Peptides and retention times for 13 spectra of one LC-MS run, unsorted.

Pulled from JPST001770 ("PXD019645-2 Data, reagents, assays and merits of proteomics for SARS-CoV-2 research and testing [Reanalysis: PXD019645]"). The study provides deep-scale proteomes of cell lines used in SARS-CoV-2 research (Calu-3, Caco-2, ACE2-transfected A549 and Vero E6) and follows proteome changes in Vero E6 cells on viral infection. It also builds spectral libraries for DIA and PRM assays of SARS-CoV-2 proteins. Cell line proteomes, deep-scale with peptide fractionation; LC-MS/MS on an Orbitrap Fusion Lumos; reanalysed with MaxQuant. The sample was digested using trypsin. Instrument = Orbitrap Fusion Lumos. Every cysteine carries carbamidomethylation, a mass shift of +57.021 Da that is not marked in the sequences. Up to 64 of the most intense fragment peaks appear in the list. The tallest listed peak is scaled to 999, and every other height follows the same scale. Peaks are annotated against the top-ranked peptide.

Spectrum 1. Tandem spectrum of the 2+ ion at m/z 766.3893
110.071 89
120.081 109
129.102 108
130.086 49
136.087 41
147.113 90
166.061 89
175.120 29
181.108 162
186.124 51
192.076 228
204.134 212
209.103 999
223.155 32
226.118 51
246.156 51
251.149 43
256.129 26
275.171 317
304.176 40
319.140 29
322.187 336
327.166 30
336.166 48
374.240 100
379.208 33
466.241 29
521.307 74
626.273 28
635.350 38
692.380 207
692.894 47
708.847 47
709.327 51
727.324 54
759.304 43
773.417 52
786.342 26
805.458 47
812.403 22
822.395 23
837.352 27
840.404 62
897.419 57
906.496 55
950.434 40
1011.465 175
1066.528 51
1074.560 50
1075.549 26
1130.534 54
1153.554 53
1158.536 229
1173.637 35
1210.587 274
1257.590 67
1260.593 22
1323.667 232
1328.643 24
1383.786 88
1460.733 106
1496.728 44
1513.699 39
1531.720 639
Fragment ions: 147.113 [y1 +K], 204.134 [y2 +G], 275.171 [y3 +A], 374.240 [y4 +V], 521.307 [y5 +F], 635.350 [y6 +N], 692.380 [y7 +G], 805.458 [y8 +L], 906.496 [y9 +T], 1066.528 [y10 +C], 1153.554 [y11 +S], 1210.587 [y12 +G], 1323.667 [y13 +L], 1460.733 [y14 +H], 209.103 [b2 +AH], 322.187 [b3 +L], 379.208 [b4 +G], 466.241 [b5 +S], 626.273 [b6 +C], 727.324 [b7 +T], 840.404 [b8 +L], 897.419 [b9 +G], 1011.465 [b10 +N], 1158.536 [b11 +F], 1257.590 [b12 +V], 1328.643 [b13 +A], 129.102 [y1-18], 130.086 [y1-17], 186.124 [y2-18], 304.176 [b3-18], 822.395 [b8-18], 181.108 [a2], 812.403 [a8], 1130.534 [a11], 223.155 [int HL-28], 251.149 [int HL], 319.140 [int GNF], 110.071 [immonium H], 120.081 [immonium F]
Suggested sequence: AHLGSCTLGNFVAGK - 99%
Retention time: 8.9 min

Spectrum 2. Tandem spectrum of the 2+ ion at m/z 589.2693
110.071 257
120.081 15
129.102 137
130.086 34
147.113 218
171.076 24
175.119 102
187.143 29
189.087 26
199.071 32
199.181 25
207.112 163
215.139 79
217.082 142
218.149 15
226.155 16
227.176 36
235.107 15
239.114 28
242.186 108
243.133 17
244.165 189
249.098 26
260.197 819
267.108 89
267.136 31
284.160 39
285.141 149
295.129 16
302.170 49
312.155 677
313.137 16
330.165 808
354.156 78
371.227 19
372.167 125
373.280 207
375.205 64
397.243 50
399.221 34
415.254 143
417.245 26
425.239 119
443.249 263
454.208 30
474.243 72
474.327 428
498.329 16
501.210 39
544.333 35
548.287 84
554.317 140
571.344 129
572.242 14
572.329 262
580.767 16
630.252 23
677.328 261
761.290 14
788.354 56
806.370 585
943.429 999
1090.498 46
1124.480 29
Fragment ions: 175.119 [y1 +R], 417.245 [y3 +LE], 548.287 [y4 +M], 677.328 [y5 +E], 806.370 [y6 +E], 943.429 [y7 +H], 1090.498 [y8 +F], 235.107 [b2 +SF], 372.167 [b3 +H], 501.210 [b4 +E], 630.252 [b5 +E], 761.290 [b6 +M], 330.165 [y5-18^2], 788.354 [y6-18], 354.156 [b3-18], 207.112 [a2], 215.139 [int LE-28], 239.114 [int HE-28], 243.133 [int LE], 249.098 [int HE-18], 267.108 [int HE], 110.071 [immonium H], 120.081 [immonium F]
Suggested sequence: SFHEEMLER - 99%
Retention time: 6.5 min

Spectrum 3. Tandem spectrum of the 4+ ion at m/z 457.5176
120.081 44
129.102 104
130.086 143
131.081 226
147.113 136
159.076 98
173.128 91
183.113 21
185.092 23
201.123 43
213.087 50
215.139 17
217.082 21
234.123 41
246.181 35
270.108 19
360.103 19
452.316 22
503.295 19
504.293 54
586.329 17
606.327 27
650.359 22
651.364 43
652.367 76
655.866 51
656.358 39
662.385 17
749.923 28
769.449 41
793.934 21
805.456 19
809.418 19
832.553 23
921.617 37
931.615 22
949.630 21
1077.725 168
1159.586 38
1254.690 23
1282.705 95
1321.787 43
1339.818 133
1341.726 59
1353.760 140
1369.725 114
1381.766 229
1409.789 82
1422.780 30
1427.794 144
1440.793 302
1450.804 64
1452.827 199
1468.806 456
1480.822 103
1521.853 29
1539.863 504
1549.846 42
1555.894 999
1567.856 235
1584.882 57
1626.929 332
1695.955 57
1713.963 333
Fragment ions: 147.113 [y1 +K], 246.181 [y2 +V], 173.128 [y3^2 +V], 921.617 [y8], 1077.725 [y9 +R], 1339.818 [y11 +FD], 1555.894 [y13 +SE], 1626.929 [y14 +A], 1713.963 [y15 +S], 201.123 [b2 +IS], 1369.725 [b12], 129.102 [y1-18], 130.086 [y1-17], 769.449 [y13-18^2], 805.456 [y14-17^2], 1695.955 [y15-18], 183.113 [b2-18], 1341.726 [a12], 131.081 [int SA-28], 159.076 [int SA], 217.082 [int SE], 120.081 [immonium F]
Suggested sequence: ISASEFDRPLRPIVVK - 99%
Retention time: 10.0 min

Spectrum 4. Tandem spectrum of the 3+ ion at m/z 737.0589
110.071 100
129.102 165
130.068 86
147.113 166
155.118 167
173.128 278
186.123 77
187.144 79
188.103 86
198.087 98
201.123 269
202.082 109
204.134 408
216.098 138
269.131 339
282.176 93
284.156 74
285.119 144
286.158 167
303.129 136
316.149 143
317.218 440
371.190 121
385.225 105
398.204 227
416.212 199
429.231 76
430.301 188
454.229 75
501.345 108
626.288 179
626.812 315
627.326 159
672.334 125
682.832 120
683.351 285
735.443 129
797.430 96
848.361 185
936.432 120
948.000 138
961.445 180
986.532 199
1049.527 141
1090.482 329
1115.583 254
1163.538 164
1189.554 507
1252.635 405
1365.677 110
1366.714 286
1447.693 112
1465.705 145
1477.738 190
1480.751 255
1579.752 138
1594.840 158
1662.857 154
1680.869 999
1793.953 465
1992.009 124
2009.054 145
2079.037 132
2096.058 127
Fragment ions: 147.113 [y1 +K], 204.134 [y2 +G], 317.218 [y3 +L], 430.301 [y4 +L], 501.345 [y5 +A], 735.443 [y7 +SF], 986.532 [y9 +NH], 1115.583 [y10 +E], 1252.635 [y11 +H], 1480.751 [y13 +DI], 797.430 [y14^2 +L], 1680.869 [y15 +S], 1793.953 [y16 +L], 948.000 [y17^2 +T], 2009.054 [y18 +N], 2096.058 [y19 +S], 201.123 [b2 +LS], 416.212 [b4 +NT], 129.102 [y1-18], 186.123 [y2-18], 1662.857 [y15-18], 1992.009 [y18-17], 2079.037 [y19-17], 398.204 [b4-18], 173.128 [a2], 188.103 [int NT-28], 198.087 [int NT-18], 202.082 [int SN], 216.098 [int NT], 285.119 [int SNT-18], 303.129 [int SNT], 316.149 [int SLD], 429.231 [int LSLD], 110.071 [immonium H]
Suggested sequence: LSNTLSLDIHENHSFALLGK - 99%
Retention time: 12.1 min

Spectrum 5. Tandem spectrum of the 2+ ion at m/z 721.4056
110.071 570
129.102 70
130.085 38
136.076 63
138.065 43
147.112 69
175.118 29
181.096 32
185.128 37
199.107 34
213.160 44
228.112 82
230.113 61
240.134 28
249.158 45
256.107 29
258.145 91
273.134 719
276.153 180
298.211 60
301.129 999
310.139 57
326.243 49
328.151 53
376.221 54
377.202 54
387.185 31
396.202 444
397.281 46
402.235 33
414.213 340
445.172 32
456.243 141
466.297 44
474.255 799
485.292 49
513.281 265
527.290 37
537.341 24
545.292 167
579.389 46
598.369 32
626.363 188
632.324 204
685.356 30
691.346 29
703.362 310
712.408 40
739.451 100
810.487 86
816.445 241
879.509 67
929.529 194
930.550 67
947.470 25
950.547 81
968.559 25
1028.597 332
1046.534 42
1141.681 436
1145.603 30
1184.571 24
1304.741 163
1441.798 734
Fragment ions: 147.112 [y1 +K], 276.153 [y2 +E], 377.202 [y3 +T], 474.255 [y4 +P], 545.292 [y5 +A], 632.324 [y6 +S], 703.362 [y7 +A], 816.445 [y8 +L], 929.529 [y9 +L], 1028.597 [y10 +V], 1141.681 [y11 +I], 1304.741 [y12 +Y], 301.129 [b2 +HY], 414.213 [b3 +I], 513.281 [b4 +V], 626.363 [b5 +L], 739.451 [b6 +L], 810.487 [b7 +A], 968.559 [b9 +SA], 129.102 [y1-18], 130.085 [y1-17], 258.145 [y2-18], 456.243 [y4-18], 685.356 [y7-18], 396.202 [b3-18], 879.509 [b8-18], 950.547 [b9-18], 273.134 [a2], 598.369 [a5], 1441.798 [parent], 181.096 [int PT-18], 185.128 [int LA], 199.107 [int PT], 213.160 [int IV], 230.113 [int ASA], 298.211 [int LLA], 310.139 [int PTE-18], 326.243 [int IVL], 328.151 [int PTE], 376.221 [int YIV], 397.281 [int VLLA], 110.071 [immonium H], 136.076 [immonium Y]
Suggested sequence: HYIVLLASAPTEK - 99%
Retention time: 10.1 min

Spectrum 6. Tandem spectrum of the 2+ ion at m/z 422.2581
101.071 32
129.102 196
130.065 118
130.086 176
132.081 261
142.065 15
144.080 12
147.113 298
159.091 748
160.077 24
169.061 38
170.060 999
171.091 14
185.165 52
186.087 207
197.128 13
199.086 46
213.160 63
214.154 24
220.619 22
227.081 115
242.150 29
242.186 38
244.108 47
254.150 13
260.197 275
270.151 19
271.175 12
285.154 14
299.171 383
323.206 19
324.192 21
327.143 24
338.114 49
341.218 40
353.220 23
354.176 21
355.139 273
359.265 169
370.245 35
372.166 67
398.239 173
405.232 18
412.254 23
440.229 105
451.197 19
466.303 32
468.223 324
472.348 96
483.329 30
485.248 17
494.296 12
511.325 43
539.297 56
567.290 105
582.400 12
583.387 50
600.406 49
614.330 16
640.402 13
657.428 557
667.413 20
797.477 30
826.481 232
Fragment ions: 147.113 [y1 +K], 260.197 [y2 +L], 359.265 [y3 +V], 472.348 [y4 +I], 600.406 [y5 +Q], 657.428 [y6 +G], 244.108 [b2 +WG], 372.166 [b3 +Q], 485.248 [b4 +I], 129.102 [y1-18], 130.086 [y1-17], 242.186 [y2-18], 640.402 [y6-17], 355.139 [b3-17], 468.223 [b4-17], 567.290 [b5-17], 185.165 [int IV-28], 186.087 [int GQ], 213.160 [int IV], 214.154 [int QI-28], 242.150 [int QI], 299.171 [int GQI], 341.218 [int QIV], 398.239 [int GQIV], 101.071 [immonium Q], 159.091 [immonium W]
Suggested sequence: WGQIVLK - 99%
Retention time: 9.9 min

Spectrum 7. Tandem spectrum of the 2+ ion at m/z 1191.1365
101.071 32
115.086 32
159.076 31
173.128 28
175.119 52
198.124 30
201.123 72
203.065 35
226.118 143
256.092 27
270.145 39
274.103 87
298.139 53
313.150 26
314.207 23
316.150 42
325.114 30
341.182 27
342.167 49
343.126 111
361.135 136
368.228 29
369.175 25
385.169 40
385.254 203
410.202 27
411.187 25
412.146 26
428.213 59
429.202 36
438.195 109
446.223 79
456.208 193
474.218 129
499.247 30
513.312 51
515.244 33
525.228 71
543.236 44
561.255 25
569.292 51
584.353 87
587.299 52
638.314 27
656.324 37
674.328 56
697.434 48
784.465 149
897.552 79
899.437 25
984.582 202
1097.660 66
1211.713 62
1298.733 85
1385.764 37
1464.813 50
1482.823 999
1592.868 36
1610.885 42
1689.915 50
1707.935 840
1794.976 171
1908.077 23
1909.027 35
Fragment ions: 175.119 [y1 +R], 385.254 [y3 +PL], 513.312 [y4 +Q], 584.353 [y5 +A], 697.434 [y6 +L], 784.465 [y7 +S], 897.552 [y8 +L], 984.582 [y9 +S], 1097.660 [y10 +L], 1211.713 [y11 +N], 1298.733 [y12 +S], 1385.764 [y13 +S], 1482.823 [y14 +P], 1610.885 [y15 +Q], 1707.935 [y16 +P], 1794.976 [y17 +S], 159.076 [b2 +SA], 274.103 [b3 +D], 361.135 [b4 +S], 474.218 [b5 +L], 587.299 [b6 +L], 674.328 [b7 +S], 899.437 [b9 +PQ], 368.228 [y3-17], 1464.813 [y14-18], 1592.868 [y15-18], 1689.915 [y16-18], 256.092 [b3-18], 343.126 [b4-18], 456.208 [b5-18], 569.292 [b6-18], 656.324 [b7-18], 446.223 [a5], 173.128 [int SL-28], 198.124 [int PQ-28], 201.123 [int SL], 203.065 [int DS], 226.118 [int PQ], 298.139 [int DSL-18], 313.150 [int SPQ], 314.207 [int SLL], 316.150 [int DSL], 410.202 [int SPQP], 499.247 [int PSSNL], 101.071 [immonium Q]
Suggested sequence: SADSLLSPQPSSNLSLSLAQPLR - 99%
Retention time: 15.1 min

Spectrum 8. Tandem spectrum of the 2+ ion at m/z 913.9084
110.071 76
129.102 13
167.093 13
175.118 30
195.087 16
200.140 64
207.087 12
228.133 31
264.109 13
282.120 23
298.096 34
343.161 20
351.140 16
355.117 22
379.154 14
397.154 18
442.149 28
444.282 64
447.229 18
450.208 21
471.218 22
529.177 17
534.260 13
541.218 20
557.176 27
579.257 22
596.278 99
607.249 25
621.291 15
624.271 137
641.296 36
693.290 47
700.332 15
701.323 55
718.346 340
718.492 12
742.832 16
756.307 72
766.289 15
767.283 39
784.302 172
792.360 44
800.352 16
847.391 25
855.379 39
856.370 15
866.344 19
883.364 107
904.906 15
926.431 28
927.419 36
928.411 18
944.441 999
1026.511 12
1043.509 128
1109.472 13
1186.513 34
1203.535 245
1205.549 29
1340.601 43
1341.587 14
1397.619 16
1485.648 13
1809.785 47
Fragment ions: 175.118 [y1 +R], 447.229 [y4 +SGQ], 534.260 [y5 +S], 621.291 [y6 +S], 718.346 [y7 +P], 847.391 [y8 +E], 944.441 [y9 +P], 1043.509 [y10 +V], 1203.535 [y11 +C], 1340.601 [y12 +H], 1397.619 [y13 +G], 742.832 [y14^2 +S], 800.352 [y15^2 +D], 228.133 [b2 +NL], 343.161 [b3 +D], 624.271 [b6 +SGH], 784.302 [b7 +C], 883.364 [b8 +V], 1109.472 [b10 +PE], 700.332 [y7-18], 701.323 [y7-17], 926.431 [y9-18], 927.419 [y9-17], 1186.513 [y11-17], 607.249 [b6-17], 766.289 [b7-18], 767.283 [b7-17], 866.344 [b8-17], 200.140 [a2], 596.278 [a6], 756.307 [a7], 855.379 [a8], 904.906 [parent-18^2], 167.093 [int GH-28], 195.087 [int GH], 264.109 [int SGH-18], 282.120 [int SGH], 298.096 [int HC], 355.117 [int GHC], 442.149 [int SGHC], 110.071 [immonium H]
Suggested sequence: NLDSGHCVPEPSSSGQR - 99%
Retention time: 5.3 min

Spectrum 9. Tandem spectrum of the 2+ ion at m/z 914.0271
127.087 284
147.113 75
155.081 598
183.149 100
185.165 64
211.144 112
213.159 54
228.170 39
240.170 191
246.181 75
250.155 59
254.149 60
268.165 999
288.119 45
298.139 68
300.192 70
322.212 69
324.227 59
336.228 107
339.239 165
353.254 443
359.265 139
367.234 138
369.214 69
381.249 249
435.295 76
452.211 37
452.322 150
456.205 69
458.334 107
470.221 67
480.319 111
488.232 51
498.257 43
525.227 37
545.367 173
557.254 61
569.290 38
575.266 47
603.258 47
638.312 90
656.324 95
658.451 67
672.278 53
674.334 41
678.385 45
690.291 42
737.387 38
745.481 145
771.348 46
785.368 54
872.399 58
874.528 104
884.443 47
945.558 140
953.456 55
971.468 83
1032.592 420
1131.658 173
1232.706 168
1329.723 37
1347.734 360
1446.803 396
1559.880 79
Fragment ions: 147.113 [y1 +K], 246.181 [y2 +V], 359.265 [y3 +L], 458.334 [y4 +V], 545.367 [y5 +S], 658.451 [y6 +L], 745.481 [y7 +S], 874.528 [y8 +E], 945.558 [y9 +A], 1032.592 [y10 +S], 1131.658 [y11 +V], 1232.706 [y12 +T], 1347.734 [y13 +D], 1446.803 [y14 +V], 1559.880 [y15 +I], 155.081 [b2 +GP], 268.165 [b3 +L], 381.249 [b4 +I], 480.319 [b5 +V], 228.170 [y2-18], 1329.723 [y13-18], 250.155 [b3-18], 678.385 [b7-18], 127.087 [a2], 240.170 [a3], 353.254 [a4], 452.322 [a5], 183.149 [int PL-28], 185.165 [int IV-28], 211.144 [int PL], 213.159 [int IV], 288.119 [int SAE], 300.192 [int LSV], 324.227 [int PLI]
Suggested sequence: GPLIVDTVSAESLSVLVK - 99%
Retention time: 16.4 min

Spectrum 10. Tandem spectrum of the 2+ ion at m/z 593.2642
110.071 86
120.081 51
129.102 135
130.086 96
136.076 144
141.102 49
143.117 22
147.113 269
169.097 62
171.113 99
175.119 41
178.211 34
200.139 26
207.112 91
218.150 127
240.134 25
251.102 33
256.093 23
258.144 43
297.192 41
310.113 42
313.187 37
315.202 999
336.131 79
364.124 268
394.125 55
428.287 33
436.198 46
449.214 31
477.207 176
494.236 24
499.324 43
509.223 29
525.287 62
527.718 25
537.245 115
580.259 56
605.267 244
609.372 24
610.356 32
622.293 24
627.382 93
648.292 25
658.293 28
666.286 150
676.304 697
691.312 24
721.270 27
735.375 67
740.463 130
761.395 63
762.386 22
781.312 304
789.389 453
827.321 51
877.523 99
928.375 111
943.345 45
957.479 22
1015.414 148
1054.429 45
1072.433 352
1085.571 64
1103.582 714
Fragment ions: 175.119 [y1 +R], 436.198 [y3 +CT], 537.245 [y4 +T], 666.286 [y5 +E], 781.312 [y6 +D], 928.375 [y7 +F], 1015.414 [y8 +S], 1072.433 [y9 +G], 171.113 [b2 +IG], 258.144 [b3 +S], 1054.429 [y9-18], 527.718 [y9-18^2], 240.134 [b3-18], 143.117 [a2], 120.081 [immonium F]
Suggested sequence: IGSFDETCTR - 99%
Retention time: 6.6 min

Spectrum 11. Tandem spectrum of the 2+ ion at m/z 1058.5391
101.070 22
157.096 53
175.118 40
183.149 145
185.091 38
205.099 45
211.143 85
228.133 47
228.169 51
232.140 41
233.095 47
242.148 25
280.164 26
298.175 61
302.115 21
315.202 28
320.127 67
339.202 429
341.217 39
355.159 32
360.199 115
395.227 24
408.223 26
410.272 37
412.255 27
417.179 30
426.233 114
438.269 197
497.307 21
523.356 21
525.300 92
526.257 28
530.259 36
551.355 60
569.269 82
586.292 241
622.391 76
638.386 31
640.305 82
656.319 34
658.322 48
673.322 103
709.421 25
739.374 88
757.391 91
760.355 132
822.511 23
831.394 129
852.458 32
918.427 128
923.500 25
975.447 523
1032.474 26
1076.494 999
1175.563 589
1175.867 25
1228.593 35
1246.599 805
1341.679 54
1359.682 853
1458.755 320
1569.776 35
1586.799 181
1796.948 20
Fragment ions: 175.118 [y1 +R], 232.140 [y2 +G], 360.199 [y3 +Q], 586.292 [y5 +PE], 673.322 [y6 +S], 760.355 [y7 +S], 831.394 [y8 +A], 918.427 [y9 +S], 975.447 [y10 +G], 1076.494 [y11 +T], 1175.563 [y12 +V], 1246.599 [y13 +A], 1359.682 [y14 +L], 1458.755 [y15 +V], 1586.799 [y16 +Q], 1796.948 [y18 +PI], 233.095 [b2 +TM], 320.127 [b3 +S], 417.179 [b4 +P], 530.259 [b5 +I], 658.322 [b6 +Q], 757.391 [b7 +V], 569.269 [y5-17], 1228.593 [y13-18], 1341.679 [y14-18], 1569.776 [y16-17], 302.115 [b3-18], 640.305 [b6-18], 739.374 [b7-18], 852.458 [b8-18], 923.500 [b9-18], 205.099 [a2], 157.096 [int SP-28], 183.149 [int PI-28], 185.091 [int SP], 211.143 [int PI], 228.133 [int QV], 242.148 [int IQ], 280.164 [int SPI-18], 298.175 [int SPI], 339.202 [int PIQ], 341.217 [int IQV], 355.159 [int PEQ], 412.255 [int QVLA], 426.233 [int SPIQ], 438.269 [int PIQV], 551.355 [int PIQVL], 622.391 [int PIQVLA], 101.070 [immonium Q]
Suggested sequence: TMSPIQVLAVTGSASSPEQGR - 99%
Retention time: 13.6 min

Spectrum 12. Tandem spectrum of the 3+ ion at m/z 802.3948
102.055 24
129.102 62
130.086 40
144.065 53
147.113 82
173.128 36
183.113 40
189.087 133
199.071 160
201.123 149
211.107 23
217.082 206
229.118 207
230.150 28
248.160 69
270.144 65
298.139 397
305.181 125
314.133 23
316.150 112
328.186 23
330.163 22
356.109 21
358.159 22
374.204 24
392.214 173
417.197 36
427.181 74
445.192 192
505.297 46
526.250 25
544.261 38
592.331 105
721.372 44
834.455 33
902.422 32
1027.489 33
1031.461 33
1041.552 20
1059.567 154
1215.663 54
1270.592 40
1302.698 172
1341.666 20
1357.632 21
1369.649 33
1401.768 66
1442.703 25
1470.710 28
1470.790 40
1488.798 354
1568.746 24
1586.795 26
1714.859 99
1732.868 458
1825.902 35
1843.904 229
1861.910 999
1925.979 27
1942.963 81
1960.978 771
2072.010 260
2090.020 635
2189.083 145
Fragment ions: 147.113 [y1 +K], 248.160 [y2 +T], 305.181 [y3 +G], 392.214 [y4 +S], 505.297 [y5 +L], 592.331 [y6 +S], 721.372 [y7 +E], 834.455 [y8 +L], 1059.567 [y10 +PQ], 1215.663 [y11 +R], 1302.698 [y12 +S], 1401.768 [y13 +V], 1488.798 [y14 +S], 1732.868 [y16 +ED], 1861.910 [y17 +E], 1960.978 [y18 +V], 2090.020 [y19 +E], 2189.083 [y20 +V], 217.082 [b2 +DT], 316.150 [b3 +V], 445.192 [b4 +E], 544.261 [b5 +V], 129.102 [y1-18], 130.086 [y1-17], 230.150 [y2-18], 374.204 [y4-18], 1041.552 [y10-18], 1470.790 [y14-18], 1586.795 [y15-17], 1714.859 [y16-18], 1843.904 [y17-18], 1942.963 [y18-18], 2072.010 [y19-18], 199.071 [b2-18], 298.139 [b3-18], 427.181 [b4-18], 526.250 [b5-18], 189.087 [a2], 417.197 [a4], 173.128 [int TV-28], 183.113 [int TV-18], 201.123 [int TV], 211.107 [int VE-18], 229.118 [int VE], 328.186 [int VEV], 330.163 [int TVE], 358.159 [int EVE], 102.055 [immonium E]
Suggested sequence: DTVEVEEDSVSRPQLESLSGTK - 99%
Retention time: 10.2 min

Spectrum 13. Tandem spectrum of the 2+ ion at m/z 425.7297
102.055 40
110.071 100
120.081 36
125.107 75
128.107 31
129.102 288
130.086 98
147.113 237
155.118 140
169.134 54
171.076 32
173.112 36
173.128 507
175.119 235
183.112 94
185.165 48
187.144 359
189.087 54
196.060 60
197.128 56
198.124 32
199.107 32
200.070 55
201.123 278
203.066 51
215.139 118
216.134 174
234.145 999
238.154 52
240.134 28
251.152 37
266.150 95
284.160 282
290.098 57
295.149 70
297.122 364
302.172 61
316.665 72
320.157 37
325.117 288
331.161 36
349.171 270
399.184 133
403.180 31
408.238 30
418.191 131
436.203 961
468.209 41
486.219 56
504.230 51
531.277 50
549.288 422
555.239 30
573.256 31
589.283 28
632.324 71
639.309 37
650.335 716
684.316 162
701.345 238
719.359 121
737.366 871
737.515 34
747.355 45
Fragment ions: 147.113 [y1 +K], 234.145 [y2 +S], 349.171 [y3 +D], 436.203 [y4 +S], 549.288 [y5 +I], 650.335 [y6 +T], 737.366 [y7 +S], 201.123 [b2 +LS], 302.172 [b3 +T], 129.102 [y1-18], 130.086 [y1-17], 216.134 [y2-18], 331.161 [y3-18], 418.191 [y4-18], 531.277 [y5-18], 632.324 [y6-18], 316.665 [y6-18^2], 719.359 [y7-18], 183.112 [b2-18], 284.160 [b3-18], 173.128 [a2], 171.076 [int ST-18], 187.144 [int TI-28], 189.087 [int ST], 197.128 [int TI-18], 203.066 [int SD], 215.139 [int TI], 290.098 [int SDS], 403.180 [int ISDS]
Suggested sequence: LSTISDSK - 99%
Retention time: 4.1 min